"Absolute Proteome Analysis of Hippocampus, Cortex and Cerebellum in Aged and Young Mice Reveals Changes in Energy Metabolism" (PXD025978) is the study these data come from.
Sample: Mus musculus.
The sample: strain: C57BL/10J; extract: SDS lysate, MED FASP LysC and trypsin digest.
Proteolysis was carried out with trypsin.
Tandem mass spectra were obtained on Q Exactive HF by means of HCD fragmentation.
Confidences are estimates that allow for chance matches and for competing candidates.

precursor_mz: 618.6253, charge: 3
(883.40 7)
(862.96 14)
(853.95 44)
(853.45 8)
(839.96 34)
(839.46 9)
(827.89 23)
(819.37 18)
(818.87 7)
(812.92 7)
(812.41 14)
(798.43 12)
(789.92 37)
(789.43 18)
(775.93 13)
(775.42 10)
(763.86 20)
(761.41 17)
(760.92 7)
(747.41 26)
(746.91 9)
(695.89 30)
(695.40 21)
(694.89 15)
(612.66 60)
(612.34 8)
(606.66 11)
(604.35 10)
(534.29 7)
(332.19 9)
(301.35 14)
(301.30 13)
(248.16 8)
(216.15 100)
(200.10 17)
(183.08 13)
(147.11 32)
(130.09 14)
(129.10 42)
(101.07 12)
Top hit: AQQSYERLDNDTNATK
P(correct): 90%
Modifications: none | Formula: C75H120N24O31 | Monoisotopic mass: 1852.8551 Da | Precursor mass error: -0.6 ppm | Bonds covered: 5 of 15 | Measured neutral mass: 1852.854 Da | Residues the ladder does not order: A1-Q2, S4-D11, T12-A14
Annotated peaks: [(147.11, "y1+"), (248.16, "y2+"), (534.29, "y5+"), (763.86, "y13++"), (827.89, "y14++"), (200.10, "b2+"), (129.10, "y1-H2O+"), (130.09, "y1-NH3+"), (818.87, "y14-H2O++"), (819.37, "y14-NH3++"), (883.40, "y15-NH3++"), (183.08, "b2-NH3+"), (101.07, "imm(Q)")]